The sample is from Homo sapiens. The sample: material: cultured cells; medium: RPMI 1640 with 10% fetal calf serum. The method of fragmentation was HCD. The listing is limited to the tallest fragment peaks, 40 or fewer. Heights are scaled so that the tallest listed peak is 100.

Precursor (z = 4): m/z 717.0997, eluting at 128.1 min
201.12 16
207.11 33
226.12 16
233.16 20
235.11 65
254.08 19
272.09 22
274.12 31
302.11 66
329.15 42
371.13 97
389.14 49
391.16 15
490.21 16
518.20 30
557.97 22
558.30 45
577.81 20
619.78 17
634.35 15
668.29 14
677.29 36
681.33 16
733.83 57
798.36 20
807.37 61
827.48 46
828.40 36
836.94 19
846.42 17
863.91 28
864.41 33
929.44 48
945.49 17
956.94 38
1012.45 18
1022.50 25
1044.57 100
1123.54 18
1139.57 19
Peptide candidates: {"VALSPQGTAQGELFLDDGHTFNYQTR": "90%"}
Error: -1.1 ppm
Share of listed intensity explained: 33%
Backbone bonds with an ion: 9 of 25
Source protein: Neutral alpha-glucosidase AB (GANAB, Q14697)
Location: 832-857
Organism: Homo sapiens
Measured neutral mass: 2864.370 Da
Stretches of unproven order: V1-Q10, G11-E12, D17-H19, N22-R26
What each peak is:
201.12 16 unknown
207.11 33 unknown
226.12 16 unknown
233.16 20 unknown
235.11 65 unknown
254.08 19 unknown
272.09 22 unknown
274.12 31 unknown
302.11 66 unknown
329.15 42 unknown
371.13 97 unknown
389.14 49 unknown
391.16 15 unknown
490.21 16 unknown
518.20 30 unknown
557.97 22 unknown
558.30 45 unknown
577.81 20 unknown
619.78 17 y10 2+
634.35 15 unknown
668.29 14 y11-H2O 2+
677.29 36 y11 2+
681.33 16 y5
733.83 57 y12 2+
798.36 20 y13-H2O 2+
807.37 61 y13 2+
827.48 46 unknown
828.40 36 y6
836.94 19 unknown
846.42 17 unknown
863.91 28 y14 2+
864.41 33 y14 2+ isotope
929.44 48 y7
945.49 17 unknown
956.94 38 y16 2+
1012.45 18 y17-NH3 2+
1022.50 25 unknown
1044.57 100 unknown
1123.54 18 unknown
1139.57 19 b12